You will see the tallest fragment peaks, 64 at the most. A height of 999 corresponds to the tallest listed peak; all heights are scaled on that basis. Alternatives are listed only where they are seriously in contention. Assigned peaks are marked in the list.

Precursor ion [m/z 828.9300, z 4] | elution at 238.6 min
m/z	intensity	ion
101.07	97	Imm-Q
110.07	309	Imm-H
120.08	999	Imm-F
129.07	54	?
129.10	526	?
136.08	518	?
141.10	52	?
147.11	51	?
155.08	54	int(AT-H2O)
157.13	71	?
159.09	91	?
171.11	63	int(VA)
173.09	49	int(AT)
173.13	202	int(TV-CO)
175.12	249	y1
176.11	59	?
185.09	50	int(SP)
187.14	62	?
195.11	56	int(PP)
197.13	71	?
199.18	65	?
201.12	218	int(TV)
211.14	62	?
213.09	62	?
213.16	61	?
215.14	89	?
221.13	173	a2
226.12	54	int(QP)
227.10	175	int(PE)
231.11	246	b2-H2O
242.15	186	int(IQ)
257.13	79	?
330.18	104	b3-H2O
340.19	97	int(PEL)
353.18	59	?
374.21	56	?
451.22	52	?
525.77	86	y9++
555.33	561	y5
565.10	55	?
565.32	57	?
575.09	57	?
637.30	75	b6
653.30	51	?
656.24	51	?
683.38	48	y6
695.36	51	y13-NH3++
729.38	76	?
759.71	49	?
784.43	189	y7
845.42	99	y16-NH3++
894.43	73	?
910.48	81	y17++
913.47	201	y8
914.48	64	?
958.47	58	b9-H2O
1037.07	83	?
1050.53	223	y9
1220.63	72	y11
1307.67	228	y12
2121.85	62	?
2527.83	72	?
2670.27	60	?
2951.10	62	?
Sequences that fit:
#1 FTVAMSPELIQQ[+0.9840]FLQATVSGLHETQPPSVR: very low
#2 FTVAMSPELIQ[+0.9840]QFLQATVSGLHETQPPSVR: very low
#3 FTVAMSPELIQQFLQATVSGLHETQPPSVR isolated at M+1: very low
From protein: Importin-9 (IPO9, Q96P70); Protein's organism: Homo sapiens; Neutral mass: 3311.691 Da

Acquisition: The sample was prepared from Homo sapiens. The sample: material: primary fibroblasts; treatment: untreated control; extract: cytoplasmic fraction; method: LC-MS/MS data-dependent, Q Exactive, label-free. Protease: trypsin. The peptide ions were fragmented by HCD.